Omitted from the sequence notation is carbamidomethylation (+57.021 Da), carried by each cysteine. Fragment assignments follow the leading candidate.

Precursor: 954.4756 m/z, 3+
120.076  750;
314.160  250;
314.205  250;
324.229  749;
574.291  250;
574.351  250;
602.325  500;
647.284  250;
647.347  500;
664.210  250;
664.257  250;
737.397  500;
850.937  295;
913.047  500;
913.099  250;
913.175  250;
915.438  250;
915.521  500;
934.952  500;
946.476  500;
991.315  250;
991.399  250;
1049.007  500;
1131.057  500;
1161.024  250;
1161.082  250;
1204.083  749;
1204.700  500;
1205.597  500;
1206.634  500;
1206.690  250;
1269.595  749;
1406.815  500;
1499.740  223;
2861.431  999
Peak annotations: 1206.690 (y11), 647.347 (y12²⁺), 1406.815 (y13), 1049.007 (y20²⁺), 1204.083 (y22²⁺), 1269.595 (y23²⁺), 324.229 (b3), 602.325 (b5), 574.351 (y5-NH3)
Sequence: LPLMFYCGDGVSDLSAAKETDLLFAK
Estimated probability: 90%
Alternatives: none
Modified residues: only the fixed ones; Calculated mass: 2860.4027 Da; Explained intensity: 32%; Bonds covered: 7 of 25; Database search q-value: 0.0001; Precursor neutral mass: 2860.405 Da

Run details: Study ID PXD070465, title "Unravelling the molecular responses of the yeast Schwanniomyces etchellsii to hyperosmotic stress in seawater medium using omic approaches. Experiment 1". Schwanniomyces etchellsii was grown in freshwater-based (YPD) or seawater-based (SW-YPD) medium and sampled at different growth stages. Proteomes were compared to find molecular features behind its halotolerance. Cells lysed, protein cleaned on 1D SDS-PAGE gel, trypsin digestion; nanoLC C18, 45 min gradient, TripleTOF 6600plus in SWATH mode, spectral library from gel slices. The sample: organism: Schwanniomyces etchellsii; strain: CECT 11406; material: yeast cells. Enzyme: trypsin. What were the spectra measured on? TripleTOF 6600+.